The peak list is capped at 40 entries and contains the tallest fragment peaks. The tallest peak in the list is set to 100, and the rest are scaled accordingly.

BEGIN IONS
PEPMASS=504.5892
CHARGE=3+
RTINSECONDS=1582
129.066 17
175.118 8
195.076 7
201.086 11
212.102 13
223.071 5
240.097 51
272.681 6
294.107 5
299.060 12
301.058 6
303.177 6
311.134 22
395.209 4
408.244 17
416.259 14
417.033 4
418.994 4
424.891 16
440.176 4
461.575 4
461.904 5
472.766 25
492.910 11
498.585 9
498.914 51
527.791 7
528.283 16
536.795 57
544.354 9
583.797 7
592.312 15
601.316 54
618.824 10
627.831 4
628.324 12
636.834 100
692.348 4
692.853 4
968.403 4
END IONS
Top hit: [-17.0265]-QQAEQERDKLQR 0.99
Theoretical neutral mass: 1510.7488 Da
Explained intensity: 86%
Protein's organism: Homo sapiens
Neutral mass: 1510.746 Da
Assigned peaks: y(1) = 175.118 | int(AE) = 201.086 | a(2) = 212.102 | b(2)-NH3 = 223.071 | b(2) = 240.097 | y(4)++ = 272.681 | b(3)-NH3 = 294.107 | y(2) = 303.177 | b(3) = 311.134 | y(6)++ = 408.244 | y(3) = 416.259 | y(10)+++ = 424.891 | b(4) = 440.176 | y(7)++ = 472.766 | prec-H2O+++ = 498.585 | prec-NH3+++ = 498.914 | y(8)-H2O++ = 527.791 | y(8)-NH3++ = 528.283 | y(8)++ = 536.795 | y(4) = 544.354 | y(9)-H2O++ = 592.312 | y(9)++ = 601.316 | y(10)-H2O++ = 627.831 | y(10)-NH3++ = 628.324 | y(10)++ = 636.834 | y(11)-NH3++ = 692.348 | y(11)-NH3++ isotope = 692.853 | b(8) = 968.403

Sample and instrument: The analysed material came from Homo sapiens. Proteolysis: trypsin. Precursors were fragmented using HCD.